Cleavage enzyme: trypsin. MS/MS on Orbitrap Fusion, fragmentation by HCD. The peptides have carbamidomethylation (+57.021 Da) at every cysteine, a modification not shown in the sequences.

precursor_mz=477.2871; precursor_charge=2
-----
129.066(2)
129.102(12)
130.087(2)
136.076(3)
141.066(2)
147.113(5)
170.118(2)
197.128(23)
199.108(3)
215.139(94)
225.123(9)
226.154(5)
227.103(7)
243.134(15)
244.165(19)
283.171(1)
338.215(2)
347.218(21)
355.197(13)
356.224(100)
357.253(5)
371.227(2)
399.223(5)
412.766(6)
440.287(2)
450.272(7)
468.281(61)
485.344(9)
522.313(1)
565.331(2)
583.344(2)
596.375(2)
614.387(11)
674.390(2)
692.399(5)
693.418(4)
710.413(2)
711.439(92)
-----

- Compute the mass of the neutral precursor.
  952.560 Da, calculated as (m/z − 1.00728) × 2.

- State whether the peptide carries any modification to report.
  No, there is none to report.

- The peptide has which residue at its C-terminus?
  Lysine, symbol K.

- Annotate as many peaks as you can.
  147.113 (y1) | 244.165 (y2) | 357.253 (y3) | 485.344 (y4) | 614.387 (y5) | 711.439 (y6) | 356.224 (y6++) | 412.766 (y7++) | 243.134 (b2) | 710.413 (b6) | 129.102 (y1-H2O) | 130.087 (y1-NH3) | 226.154 (y2-H2O) | 596.375 (y5-H2O) | 347.218 (y6-H2O++) | 225.123 (b2-H2O) | 692.399 (b6-H2O) | 215.139 (a2) | 468.281 (p-H2O++) | 199.108 (internal PE-CO) | 227.103 (internal PE) | 355.197 (internal PEK) | 371.227 (internal EKL) | 565.331 (internal PEKLP)

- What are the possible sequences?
  ELPEKLPK
Posterior probability: 0.99

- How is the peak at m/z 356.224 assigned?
  The ion observed at m/z 356.224 is y6++. It represents the last 6 residues (PEKLPK), charge 2+.

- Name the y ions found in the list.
  y1, y2, y3, y4, y5, y6 and y7.